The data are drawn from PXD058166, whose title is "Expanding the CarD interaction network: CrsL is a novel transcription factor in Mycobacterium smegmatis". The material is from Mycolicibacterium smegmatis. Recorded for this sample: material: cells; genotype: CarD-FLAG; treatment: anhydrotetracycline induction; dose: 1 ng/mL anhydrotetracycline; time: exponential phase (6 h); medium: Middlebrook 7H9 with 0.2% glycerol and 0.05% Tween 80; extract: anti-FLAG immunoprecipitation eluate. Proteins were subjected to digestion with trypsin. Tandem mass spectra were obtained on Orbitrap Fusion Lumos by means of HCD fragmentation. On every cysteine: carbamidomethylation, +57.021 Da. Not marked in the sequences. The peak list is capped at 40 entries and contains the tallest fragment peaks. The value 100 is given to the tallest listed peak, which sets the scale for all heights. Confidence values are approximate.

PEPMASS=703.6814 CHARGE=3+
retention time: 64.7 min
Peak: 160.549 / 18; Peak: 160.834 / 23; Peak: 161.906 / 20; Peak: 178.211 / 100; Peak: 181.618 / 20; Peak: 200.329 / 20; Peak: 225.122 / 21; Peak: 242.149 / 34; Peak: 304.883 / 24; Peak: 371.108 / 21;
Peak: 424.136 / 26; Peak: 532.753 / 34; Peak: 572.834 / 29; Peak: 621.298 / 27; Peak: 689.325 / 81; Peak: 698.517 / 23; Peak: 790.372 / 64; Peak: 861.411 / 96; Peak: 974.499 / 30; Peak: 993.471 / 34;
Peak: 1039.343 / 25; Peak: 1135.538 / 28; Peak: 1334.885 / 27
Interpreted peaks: b2-NH3+ = 225.122; b2+ = 242.149; y6+ = 689.325; y7+ = 790.372; y8+ = 861.411; y9+ = 974.499; b9+ = 993.471; b11+ = 1135.538
Ranking:
* IQGGFLDFDAAIATPDQMAK, strong, 90%
Calculated mass: 2108.0248 Da | Precursor error: -1.2 ppm | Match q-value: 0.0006 | From protein: Large ribosomal subunit protein uL1 (rplA, A0QS46) | Organism: Mycolicibacterium smegmatis